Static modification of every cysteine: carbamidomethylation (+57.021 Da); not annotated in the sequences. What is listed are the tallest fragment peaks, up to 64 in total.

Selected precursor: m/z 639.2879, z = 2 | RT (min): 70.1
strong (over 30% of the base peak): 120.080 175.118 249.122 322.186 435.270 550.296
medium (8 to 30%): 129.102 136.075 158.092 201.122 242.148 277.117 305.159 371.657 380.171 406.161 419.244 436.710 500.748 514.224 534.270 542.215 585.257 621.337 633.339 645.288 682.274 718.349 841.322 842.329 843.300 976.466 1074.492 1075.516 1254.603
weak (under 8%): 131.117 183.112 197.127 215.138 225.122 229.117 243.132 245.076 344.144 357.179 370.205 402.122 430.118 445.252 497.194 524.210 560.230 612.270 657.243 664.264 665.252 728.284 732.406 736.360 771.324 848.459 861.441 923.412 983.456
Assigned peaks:
175.118,y1 +R
322.186,y2 +F
435.270,y3 +L
550.296,y4 +D
621.337,y5 +A
848.459,y7 +LN
277.117,b2 +FE
430.118,b3 +E[Cation:Al]
657.243,b5 +LN
728.284,b6 +A
843.300,b7 +D
158.092,y1-NH3
305.159,y2-NH3
718.349,y6-NH3
983.456,y8-H2O
249.122,a2
402.122,a3
201.122,internal DL-CO
229.117,internal DL
120.080,immonium F
Peptide call: FEELNADLFR, carrying an aluminium ion in place of three protons (+23.958 Da) at an undetermined site
Probability correct: 90%
Alternative assignments: none
Observed mass: 1276.561 Da

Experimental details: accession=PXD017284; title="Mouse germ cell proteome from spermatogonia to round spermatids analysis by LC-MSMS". The origin of the sample is Mus musculus. Sample details: material: male germ cells; fraction: fraction 1. Proteins were digested with trypsin. Peptides were fragmented with HCD and the spectra were recorded on Q Exactive HF.